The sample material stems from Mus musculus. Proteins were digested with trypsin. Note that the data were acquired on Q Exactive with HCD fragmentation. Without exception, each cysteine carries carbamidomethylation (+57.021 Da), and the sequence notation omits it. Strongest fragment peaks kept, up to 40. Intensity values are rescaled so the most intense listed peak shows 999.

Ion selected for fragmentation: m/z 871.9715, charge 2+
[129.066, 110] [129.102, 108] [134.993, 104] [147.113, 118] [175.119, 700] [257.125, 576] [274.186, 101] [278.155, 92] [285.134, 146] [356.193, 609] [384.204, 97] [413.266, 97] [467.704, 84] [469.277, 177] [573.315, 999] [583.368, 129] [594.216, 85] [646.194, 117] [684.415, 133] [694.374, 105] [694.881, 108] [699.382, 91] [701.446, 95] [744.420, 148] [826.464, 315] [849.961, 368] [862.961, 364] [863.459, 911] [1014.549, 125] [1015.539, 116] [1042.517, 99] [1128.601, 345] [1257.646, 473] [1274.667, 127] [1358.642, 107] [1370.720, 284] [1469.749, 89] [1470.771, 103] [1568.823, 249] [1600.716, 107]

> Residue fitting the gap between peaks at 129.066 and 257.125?
Gap of 128.059 observed, consistent with residue mass 128.059 for glutamine (Q).

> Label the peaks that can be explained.
175.119 = y1, 274.186 = y2, 701.446 = y6, 573.315 = y10++, 1274.667 = y11, 694.374 = y12++, 129.066 = b2, 257.125 = b3, 356.193 = b4, 469.277 = b5, 1469.749 = b14, 1568.823 = b15, 413.266 = y3-NH3, 583.368 = y5-NH3, 684.415 = y6-NH3, 1014.549 = y9-NH3, 1128.601 = y10-NH3, 1257.646 = y11-NH3, 1370.720 = y12-NH3, 862.961 = precursor-H2O++, 863.459 = precursor-NH3++, 694.881 = y12++ M+1

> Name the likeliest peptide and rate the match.
#1 GAQVIENCAVTGIRVR, 0.99

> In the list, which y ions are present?
y1, y2, y6, y10, y11 and y12.